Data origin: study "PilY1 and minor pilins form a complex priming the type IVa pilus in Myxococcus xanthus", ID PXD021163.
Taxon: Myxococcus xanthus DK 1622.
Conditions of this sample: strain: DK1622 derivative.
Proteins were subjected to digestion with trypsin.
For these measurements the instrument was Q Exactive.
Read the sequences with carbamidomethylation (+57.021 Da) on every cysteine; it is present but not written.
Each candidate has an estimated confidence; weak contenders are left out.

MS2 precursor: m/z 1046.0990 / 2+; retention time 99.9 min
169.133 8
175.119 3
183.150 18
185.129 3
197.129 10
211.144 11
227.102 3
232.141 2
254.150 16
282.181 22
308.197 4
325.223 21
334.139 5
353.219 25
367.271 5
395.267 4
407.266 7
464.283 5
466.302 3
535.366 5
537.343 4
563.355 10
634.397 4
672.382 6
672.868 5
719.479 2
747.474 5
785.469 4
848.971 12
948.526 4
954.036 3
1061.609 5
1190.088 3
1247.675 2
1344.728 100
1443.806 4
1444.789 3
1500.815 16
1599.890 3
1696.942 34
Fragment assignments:
175.119: y1
232.141: y2
672.382: y7
785.469: y8
948.526: y9
1061.609: y10
1247.675: y12
1344.728: y13
672.868: y13^2+
1443.806: y14
1500.815: y15
1599.890: y16
1696.942: y17
848.971: y17^2+
954.036: y19^2+
185.129: b2
282.181: b3
395.267: b4
747.474: b8
367.271: a4
719.479: a8
169.133: int PV-CO
183.150: int PL-CO
197.129: int PV
211.144: int PL
254.150: int PVG
308.197: int PLP
353.219: int PVGV
407.266: int PLPV
563.355: int PLPVGV
Proposed sequence: LAPLPVGVPGELYIGGVQVGR
Est. probability: 99%
Mods: none
Formula: C97H159N25O26
Calculated monoisotopic mass: 2090.1888 Da
Bonds covered: 14 of 20
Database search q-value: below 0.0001
Protein match: Non-ribosomal peptide synthase (MXAN_4414, Q1D438)
Protein positions: 1491-1511
Protein's organism: Myxococcus xanthus
Order not fixed by the main ion series: L1-A2, G10-E11, G15-V19